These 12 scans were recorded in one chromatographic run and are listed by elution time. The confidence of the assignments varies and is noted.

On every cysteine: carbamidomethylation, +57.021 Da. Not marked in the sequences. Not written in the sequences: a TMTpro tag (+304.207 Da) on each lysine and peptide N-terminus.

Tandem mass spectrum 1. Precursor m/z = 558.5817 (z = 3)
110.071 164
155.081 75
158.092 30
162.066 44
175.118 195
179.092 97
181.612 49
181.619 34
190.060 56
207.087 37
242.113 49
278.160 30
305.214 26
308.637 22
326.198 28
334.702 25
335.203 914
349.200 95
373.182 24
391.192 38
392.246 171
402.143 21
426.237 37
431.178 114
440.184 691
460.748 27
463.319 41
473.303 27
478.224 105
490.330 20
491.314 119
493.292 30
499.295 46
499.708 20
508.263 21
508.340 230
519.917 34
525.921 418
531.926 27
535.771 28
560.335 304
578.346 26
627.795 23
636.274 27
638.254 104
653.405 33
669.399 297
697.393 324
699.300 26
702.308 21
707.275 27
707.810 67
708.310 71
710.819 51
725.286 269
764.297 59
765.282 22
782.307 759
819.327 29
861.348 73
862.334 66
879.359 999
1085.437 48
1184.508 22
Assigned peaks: 175.118 = y1, 391.192 = y3, 478.224 = y4, 638.254 = y5, 725.286 = y6, 782.307 = y7, 879.359 = y8, 440.184 = y8^2, 392.246 = b1, 491.314 = b2, 158.092 = y1-17, 373.182 = y3-18, 707.275 = y6-18, 764.297 = y7-18, 765.282 = y7-17, 861.348 = y8-18, 862.334 = y8-17, 431.178 = y8-18^2, 499.708 = y9-18^2, 1085.437 = y10-98, 1184.508 = y11-98, 473.303 = b2-18, 560.335 = b3-98, 697.393 = b4-98, 349.200 = b4-98^2, 426.237 = b6-98^2, 463.319 = a2, 525.921 = precursor-98^3, 155.081 = internal-PG, 242.113 = internal-PGS, 402.143 = internal-PGSC, 110.071 = imm(H), 305.214 = intact tag
Sequence: SVS[+79.9663]HPGSCSSER
Match confidence: 0.99
Modified residues: phosphorylation on S3 | Bonds covered: 9 of 11 | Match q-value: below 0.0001

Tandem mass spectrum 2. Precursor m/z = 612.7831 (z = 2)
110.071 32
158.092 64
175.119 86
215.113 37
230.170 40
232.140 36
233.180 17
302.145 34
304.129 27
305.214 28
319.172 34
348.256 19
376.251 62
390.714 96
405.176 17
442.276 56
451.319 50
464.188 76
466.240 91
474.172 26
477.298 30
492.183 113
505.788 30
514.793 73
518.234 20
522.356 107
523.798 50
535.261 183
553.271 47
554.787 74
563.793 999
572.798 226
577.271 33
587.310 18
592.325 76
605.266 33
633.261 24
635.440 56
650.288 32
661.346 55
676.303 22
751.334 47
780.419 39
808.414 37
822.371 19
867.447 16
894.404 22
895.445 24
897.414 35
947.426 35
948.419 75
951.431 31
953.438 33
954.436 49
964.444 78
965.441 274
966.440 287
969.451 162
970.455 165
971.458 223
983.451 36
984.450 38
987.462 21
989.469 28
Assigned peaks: 175.119 = y1, 232.140 = y2, 319.172 = y3, 466.240 = y4, 376.251 = b1, 477.298 = b2, 592.325 = b3, 158.092 = y1-17, 215.113 = y2-17, 302.145 = y3-17, 535.261 = y5-98, 650.288 = y6-98, 751.334 = y7-98, 661.346 = b4-98, 808.414 = b5-98, 895.445 = b6-98, 348.256 = a1, 563.793 = precursor-98^2, 305.214 = intact tag
Sequence: ATDS[+79.9663]FSGR
Match confidence: 0.99
Modified residues: phosphorylation on S4 | Bonds covered: 7 of 7

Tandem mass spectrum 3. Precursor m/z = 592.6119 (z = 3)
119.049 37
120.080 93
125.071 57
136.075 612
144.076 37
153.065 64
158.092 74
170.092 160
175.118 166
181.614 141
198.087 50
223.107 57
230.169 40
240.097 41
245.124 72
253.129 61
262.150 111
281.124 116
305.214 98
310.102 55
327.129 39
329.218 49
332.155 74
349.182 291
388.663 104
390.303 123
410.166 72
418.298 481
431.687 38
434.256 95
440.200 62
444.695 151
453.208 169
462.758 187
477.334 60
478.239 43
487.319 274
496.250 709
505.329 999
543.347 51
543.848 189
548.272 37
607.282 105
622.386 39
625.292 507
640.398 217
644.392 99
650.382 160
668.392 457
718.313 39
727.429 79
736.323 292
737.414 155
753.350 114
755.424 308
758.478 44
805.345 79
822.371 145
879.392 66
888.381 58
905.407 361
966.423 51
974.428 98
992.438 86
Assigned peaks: 175.118 = y1, 262.150 = y2, 349.182 = y3, 496.250 = y4, 625.292 = y5, 753.350 = y6, 418.298 = b1, 505.329 = b2, 668.392 = b3, 755.424 = b4, 158.092 = y1-17, 245.124 = y2-17, 332.155 = y3-17, 478.239 = y4-18, 607.282 = y5-18, 736.323 = y6-17, 822.371 = y7-98, 487.319 = b2-18, 650.382 = b3-18, 737.414 = b4-18, 390.303 = a1, 477.334 = a2, 640.398 = a3, 727.429 = a4, 120.080 = imm(F), 136.075 = imm(Y), 305.214 = intact tag
Sequence: LSYSTS[+79.9663]QEFSSR
Match confidence: 0.95
Modified residues: phosphorylation on S6 | Bonds covered: 10 of 11 | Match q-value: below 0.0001

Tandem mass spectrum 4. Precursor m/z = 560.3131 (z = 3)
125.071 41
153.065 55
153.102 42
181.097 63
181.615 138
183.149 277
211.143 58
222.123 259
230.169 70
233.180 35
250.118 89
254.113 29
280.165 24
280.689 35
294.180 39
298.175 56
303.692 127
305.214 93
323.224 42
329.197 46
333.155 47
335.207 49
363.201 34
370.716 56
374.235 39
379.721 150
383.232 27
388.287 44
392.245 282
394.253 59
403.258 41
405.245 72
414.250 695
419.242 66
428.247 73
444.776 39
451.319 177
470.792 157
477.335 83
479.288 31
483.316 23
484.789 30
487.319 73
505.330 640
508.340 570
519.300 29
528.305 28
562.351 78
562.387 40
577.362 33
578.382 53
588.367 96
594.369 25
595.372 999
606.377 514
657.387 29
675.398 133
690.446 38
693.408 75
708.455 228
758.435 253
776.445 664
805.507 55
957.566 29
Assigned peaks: 451.319 = y1, 508.340 = y2, 595.372 = y3, 708.455 = y4, 805.507 = y5, 403.258 = y5^2, 392.245 = b1, 505.330 = b2, 606.377 = b3, 693.408 = b4, 577.362 = y3-18, 690.446 = y4-18, 394.253 = y5-18^2, 444.776 = y6-98^2, 487.319 = b2-18, 588.367 = b3-18, 675.398 = b4-18, 776.445 = b5-98, 477.335 = a2, 578.382 = a3, 183.149 = internal-PL-28, 211.143 = internal-PL, 280.165 = internal-PLS-18, 298.175 = internal-PLS, 305.214 = intact tag
Sequence: SITST[+79.9663]PLSGK
Match confidence: 0.99
Modified residues: phosphorylation on T5 | Bonds covered: 9 of 9 | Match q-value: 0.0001

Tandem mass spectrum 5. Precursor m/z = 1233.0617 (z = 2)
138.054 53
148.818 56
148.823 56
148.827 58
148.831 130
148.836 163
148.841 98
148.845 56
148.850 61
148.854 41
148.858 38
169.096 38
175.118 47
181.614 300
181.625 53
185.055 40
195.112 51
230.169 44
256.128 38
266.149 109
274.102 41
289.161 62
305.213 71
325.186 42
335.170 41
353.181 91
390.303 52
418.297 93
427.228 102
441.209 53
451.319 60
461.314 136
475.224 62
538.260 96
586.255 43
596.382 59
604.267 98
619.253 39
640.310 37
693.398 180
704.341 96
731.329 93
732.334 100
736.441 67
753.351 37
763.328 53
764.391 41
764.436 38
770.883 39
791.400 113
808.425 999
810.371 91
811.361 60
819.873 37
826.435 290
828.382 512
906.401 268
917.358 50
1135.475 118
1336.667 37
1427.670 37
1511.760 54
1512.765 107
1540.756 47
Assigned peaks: 731.329 = y8, 828.382 = y9, 461.314 = b1, 906.401 = b4, 274.102 = y3-17, 810.371 = y9-18, 811.361 = y9-17, 693.398 = b3-98, 808.425 = b4-98, 596.382 = a2, 256.128 = internal-PAS, 266.149 = internal-PPA, 353.181 = internal-PPAS, 441.209 = internal-PASGQ, 538.260 = internal-PPASGQ, 619.253 = internal-PPTYC, 732.334 = internal-PPTYCL, 305.213 = intact tag
Sequence: RYS[+79.9663]DPPTYCLPPASGQTNG
Match confidence: 0.50
Also possible: RYSDPPTY[+79.9663]CLPPASGQTNG (confidence 0.25); RYSDPPT[+79.9663]YCLPPASGQTNG (confidence 0.15)
The doubt is over which residue is modified.

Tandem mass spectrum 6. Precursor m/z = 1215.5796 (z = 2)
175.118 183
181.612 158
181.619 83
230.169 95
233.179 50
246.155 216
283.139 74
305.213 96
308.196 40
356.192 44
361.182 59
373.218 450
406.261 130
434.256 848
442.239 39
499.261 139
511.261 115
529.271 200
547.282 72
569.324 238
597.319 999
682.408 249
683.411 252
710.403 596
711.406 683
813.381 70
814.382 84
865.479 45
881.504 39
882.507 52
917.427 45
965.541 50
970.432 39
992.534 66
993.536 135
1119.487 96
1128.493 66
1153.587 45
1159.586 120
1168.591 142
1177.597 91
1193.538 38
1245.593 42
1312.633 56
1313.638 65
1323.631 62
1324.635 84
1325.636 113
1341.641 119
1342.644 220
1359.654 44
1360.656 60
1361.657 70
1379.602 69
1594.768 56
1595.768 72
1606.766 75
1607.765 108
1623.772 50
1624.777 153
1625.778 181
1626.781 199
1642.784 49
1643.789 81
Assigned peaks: 175.118 = y1, 373.218 = y3, 917.427 = y17^2, 434.256 = b1, 597.319 = b2, 710.403 = b3, 992.534 = b6, 356.192 = y3-17, 442.239 = y4-98, 529.271 = y5-98, 406.261 = a1, 569.324 = a2, 682.408 = a3, 283.139 = internal-PGQ, 308.196 = internal-PPL, 305.213 = intact tag
Sequence: EYIPGQPPLSQSSDSS[+79.9663]PTR
Match confidence: 0.60
Also possible: EYIPGQPPLS[+79.9663]QSSDSSPTR (confidence 0.10); EYIPGQPPLSQSS[+79.9663]DSSPTR (confidence 0.10); EYIPGQPPLSQS[+79.9663]SDSSPTR (confidence 0.05)
The doubt is over which residue is modified.

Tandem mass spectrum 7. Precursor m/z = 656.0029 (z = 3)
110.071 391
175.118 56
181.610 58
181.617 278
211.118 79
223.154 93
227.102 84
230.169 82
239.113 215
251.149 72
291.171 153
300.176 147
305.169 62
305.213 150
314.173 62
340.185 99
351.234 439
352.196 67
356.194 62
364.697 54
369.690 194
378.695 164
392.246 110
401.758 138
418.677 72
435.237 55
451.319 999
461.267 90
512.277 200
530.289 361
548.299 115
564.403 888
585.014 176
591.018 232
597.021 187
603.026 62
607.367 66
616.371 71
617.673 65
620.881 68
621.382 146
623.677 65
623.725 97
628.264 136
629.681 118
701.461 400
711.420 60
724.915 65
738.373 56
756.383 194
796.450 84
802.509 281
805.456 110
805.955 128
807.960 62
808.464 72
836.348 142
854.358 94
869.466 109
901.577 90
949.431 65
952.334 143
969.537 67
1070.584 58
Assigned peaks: 451.319 = y1, 564.403 = y2, 701.461 = y3, 351.234 = y3^2, 802.509 = y4, 401.758 = y4^2, 901.577 = y5, 620.881 = y8^2, 392.246 = b1, 952.334 = b5, 461.267 = b2-98, 628.264 = b3-98, 854.358 = b5-98, 211.118 = internal-TH-28, 223.154 = internal-HL-28, 227.102 = internal-PE, 239.113 = internal-TH, 251.149 = internal-HL, 340.185 = internal-PEL, 352.196 = internal-THL, 110.071 = imm(H), 305.213 = intact tag
Sequence: SS[+79.9663]S[+79.9663]PELVTHLK
Match confidence: 0.95
Modified residues: phosphorylation on S2 and phosphorylation on S3 | Bonds covered: 8 of 10 | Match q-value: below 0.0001

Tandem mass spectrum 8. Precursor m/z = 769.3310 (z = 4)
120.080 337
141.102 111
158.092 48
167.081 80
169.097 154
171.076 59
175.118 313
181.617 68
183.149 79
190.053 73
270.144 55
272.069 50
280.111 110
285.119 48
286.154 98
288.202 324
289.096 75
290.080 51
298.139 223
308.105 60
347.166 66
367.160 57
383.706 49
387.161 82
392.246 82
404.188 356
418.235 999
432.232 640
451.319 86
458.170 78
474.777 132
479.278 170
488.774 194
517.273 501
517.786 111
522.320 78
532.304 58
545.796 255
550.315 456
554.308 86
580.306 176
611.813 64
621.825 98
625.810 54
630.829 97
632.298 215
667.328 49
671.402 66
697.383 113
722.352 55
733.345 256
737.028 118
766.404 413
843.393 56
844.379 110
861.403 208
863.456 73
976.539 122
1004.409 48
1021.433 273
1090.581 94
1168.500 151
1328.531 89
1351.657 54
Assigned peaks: 175.118 = y1, 347.166 = y3, 404.188 = y4, 517.273 = y5, 632.298 = y6, 733.345 = y7, 861.403 = y8, 1021.433 = y9, 1168.500 = y10, 1328.531 = y11, 392.246 = b1, 479.278 = b2, 550.315 = b3, 697.383 = b4, 158.092 = y1-17, 387.161 = y4-17, 843.393 = y8-18, 844.379 = y8-17, 1004.409 = y9-17, 532.304 = b3-18, 766.404 = b5-98, 863.456 = b6-98, 976.539 = b7-98, 1090.581 = b9-98, 1351.657 = b11-98, 522.320 = a3, 141.102 = internal-PA-28, 169.097 = internal-PA, 270.144 = internal-TPA, 272.069 = internal-EC-18, 280.111 = internal-CF-28, 289.096 = internal-CQ, 290.080 = internal-EC, 298.139 = internal-PAE, 308.105 = internal-CF, 458.170 = internal-PAEC, 120.080 = imm(F)
Sequence: SSAFS[+79.9663]PLGGCTPAECFCQTDIGGDR
Match confidence: 0.99
Modified residues: phosphorylation on S5 | Bonds covered: 14 of 24 | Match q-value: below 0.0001

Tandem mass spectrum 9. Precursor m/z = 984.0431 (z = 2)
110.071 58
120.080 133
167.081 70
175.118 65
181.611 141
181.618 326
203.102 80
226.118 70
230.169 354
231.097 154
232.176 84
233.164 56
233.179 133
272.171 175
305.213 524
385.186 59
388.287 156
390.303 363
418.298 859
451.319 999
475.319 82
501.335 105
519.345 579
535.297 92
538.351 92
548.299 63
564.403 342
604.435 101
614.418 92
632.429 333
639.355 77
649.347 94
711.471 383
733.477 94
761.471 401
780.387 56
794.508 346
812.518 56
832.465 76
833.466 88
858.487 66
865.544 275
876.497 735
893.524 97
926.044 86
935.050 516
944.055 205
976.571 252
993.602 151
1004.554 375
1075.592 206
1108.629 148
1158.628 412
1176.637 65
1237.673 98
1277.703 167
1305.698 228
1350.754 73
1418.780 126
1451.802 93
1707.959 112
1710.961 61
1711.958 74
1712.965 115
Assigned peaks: 451.319 = y1, 564.403 = y2, 711.471 = y3, 418.298 = b1, 519.345 = b2, 632.429 = b3, 761.471 = b4, 876.497 = b5, 1004.554 = b6, 1075.592 = b7, 794.508 = y4-98, 865.544 = y5-98, 993.602 = y6-98, 1108.629 = y7-98, 1237.673 = y8-98, 1350.754 = y9-98, 1451.802 = y10-98, 501.335 = b2-18, 614.418 = b3-18, 858.487 = b5-18, 1158.628 = b8-98, 1305.698 = b9-98, 1418.780 = b10-98, 390.303 = a1, 604.435 = a3, 733.477 = a4, 935.050 = precursor-98^2, 120.080 = imm(F), 305.213 = intact tag
Sequence: LTLEDQAT[+79.9663]FIK
Match confidence: 0.99
Modified residues: phosphorylation on T8 | Bonds covered: 10 of 10 | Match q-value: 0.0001

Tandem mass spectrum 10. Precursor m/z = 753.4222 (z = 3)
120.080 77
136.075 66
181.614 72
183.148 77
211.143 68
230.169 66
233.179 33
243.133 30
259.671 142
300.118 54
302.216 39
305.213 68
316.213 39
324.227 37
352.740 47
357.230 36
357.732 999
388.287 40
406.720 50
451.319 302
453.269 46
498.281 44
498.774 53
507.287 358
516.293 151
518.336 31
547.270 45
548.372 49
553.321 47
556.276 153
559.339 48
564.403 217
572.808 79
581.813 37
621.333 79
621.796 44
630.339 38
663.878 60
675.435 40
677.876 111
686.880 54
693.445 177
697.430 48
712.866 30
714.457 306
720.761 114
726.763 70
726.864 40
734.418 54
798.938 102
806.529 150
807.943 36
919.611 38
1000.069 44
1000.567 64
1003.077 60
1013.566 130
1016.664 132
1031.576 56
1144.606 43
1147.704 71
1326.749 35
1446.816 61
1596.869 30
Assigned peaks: 451.319 = y1, 564.403 = y2, 693.445 = y3, 806.529 = y4, 919.611 = y5, 1016.664 = y6, 1147.704 = y7, 1446.816 = y10, 518.336 = b2, 259.671 = b2^2, 316.213 = b3^2, 406.720 = b4^2, 556.276 = b7^2, 621.796 = b8^2, 726.864 = b10^2, 675.435 = y3-18, 714.457 = b4-98, 357.732 = b4-98^2, 1013.566 = b7-98, 507.287 = b7-98^2, 547.270 = b7-18^2, 1144.606 = b8-98, 572.808 = b8-98^2, 621.333 = b9-98^2, 677.876 = b10-98^2, 734.418 = b11-98^2, 1596.869 = b12-98, 798.938 = b12-98^2, 720.761 = precursor-98^3, 183.148 = internal-PL-28, 211.143 = internal-PL, 243.133 = internal-LE, 300.118 = internal-PSD, 324.227 = internal-PLL, 453.269 = internal-PLLE, 305.213 = intact tag
Sequence: GRLT[+79.9663]PSDMPLLELK
Match confidence: 0.99
Modified residues: phosphorylation on T4 | Bonds covered: 10 of 13

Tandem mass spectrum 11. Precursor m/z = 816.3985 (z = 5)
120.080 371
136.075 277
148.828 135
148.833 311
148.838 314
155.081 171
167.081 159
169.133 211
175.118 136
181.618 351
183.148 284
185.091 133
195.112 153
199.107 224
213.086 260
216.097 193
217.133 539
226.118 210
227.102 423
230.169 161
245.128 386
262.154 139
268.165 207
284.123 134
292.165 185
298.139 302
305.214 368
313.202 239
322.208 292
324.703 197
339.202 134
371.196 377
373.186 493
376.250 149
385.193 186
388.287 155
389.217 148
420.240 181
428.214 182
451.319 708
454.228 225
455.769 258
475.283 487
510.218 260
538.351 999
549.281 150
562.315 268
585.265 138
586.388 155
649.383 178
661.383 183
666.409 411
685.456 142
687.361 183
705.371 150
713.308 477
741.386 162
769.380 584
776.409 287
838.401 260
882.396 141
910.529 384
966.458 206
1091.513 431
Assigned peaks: 451.319 = y1, 538.351 = y2, 666.409 = y3, 910.529 = y5, 455.769 = y5^2, 769.380 = b4, 649.383 = y3-17, 324.703 = y3-18^2, 475.283 = b2-98, 838.401 = b5-18, 966.458 = b6-18, 741.386 = a4, 216.097 = internal-GSA, 268.165 = internal-PLG, 284.123 = internal-APD, 298.139 = internal-PEA, 339.202 = internal-QPL, 373.186 = internal-PFQ, 454.228 = internal-PLGAD, 510.218 = internal-PEAPD, 585.265 = internal-PDPFQ, 120.080 = imm(F), 305.214 = intact tag
Sequence: ST[+79.9663]PVSQLGSADFPEAPDPFQPLGADSGDPFQSK
Match confidence: 0.55
Also possible: S[+79.9663]TPVSQLGSADFPEAPDPFQPLGADSGDPFQSK (confidence 0.05)
The doubt is over which residue is modified.

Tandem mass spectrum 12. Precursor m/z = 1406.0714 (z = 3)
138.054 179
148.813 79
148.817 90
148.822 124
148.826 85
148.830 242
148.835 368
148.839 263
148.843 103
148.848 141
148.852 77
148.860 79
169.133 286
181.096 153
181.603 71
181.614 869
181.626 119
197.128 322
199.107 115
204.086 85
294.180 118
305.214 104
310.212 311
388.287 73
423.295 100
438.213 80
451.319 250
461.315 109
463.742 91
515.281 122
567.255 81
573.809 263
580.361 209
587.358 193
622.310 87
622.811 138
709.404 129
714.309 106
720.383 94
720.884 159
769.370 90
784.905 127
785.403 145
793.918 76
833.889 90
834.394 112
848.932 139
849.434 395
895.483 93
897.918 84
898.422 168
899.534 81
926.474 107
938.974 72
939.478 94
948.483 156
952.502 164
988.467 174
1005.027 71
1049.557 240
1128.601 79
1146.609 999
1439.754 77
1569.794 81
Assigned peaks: 451.319 = y1, 580.361 = y2, 709.404 = y3, 895.483 = y4, 952.502 = y5, 1049.557 = y6, 1146.609 = y7, 573.809 = y7^2, 461.315 = b1, 926.474 = b5, 463.742 = b5^2, 769.370 = b10^2, 833.889 = b11^2, 897.918 = b12^2, 1128.601 = y7-18, 587.358 = b3-98, 294.180 = b3-98^2, 899.534 = b6-98, 622.310 = b8-18^2, 1439.754 = b10-98, 720.383 = b10-98^2, 784.905 = b11-98^2, 848.932 = b12-98^2, 988.467 = b14-17^2, 310.212 = internal-LPV, 423.295 = internal-LPVL, 438.213 = internal-PPGW, 567.255 = internal-PPGWE, 305.214 = intact tag, 720.884 = b10-98^2 M+1, 785.403 = b11-98^2 M+1, 834.394 = b11^2 M+1, 898.422 = b12^2 M+1
Sequence: RGS[+79.9663]LQAYTFEEQPTLPVLLPTSSGLPPGWEEK
Match confidence: 0.90
Modified residues: phosphorylation on S3 | Bonds covered: 12 of 31 | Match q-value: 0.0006

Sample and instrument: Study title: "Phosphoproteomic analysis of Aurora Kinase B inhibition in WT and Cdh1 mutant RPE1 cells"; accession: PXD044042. The analysed material came from Homo sapiens. Experimental condition: strain: RPE1; material: cells; tmt mix: wild type and Cdh1 mutant, barasertib and untreated. Proteolysis was carried out with trypsin. The spectra come from Orbitrap Eclipse, and fragmentation was by HCD.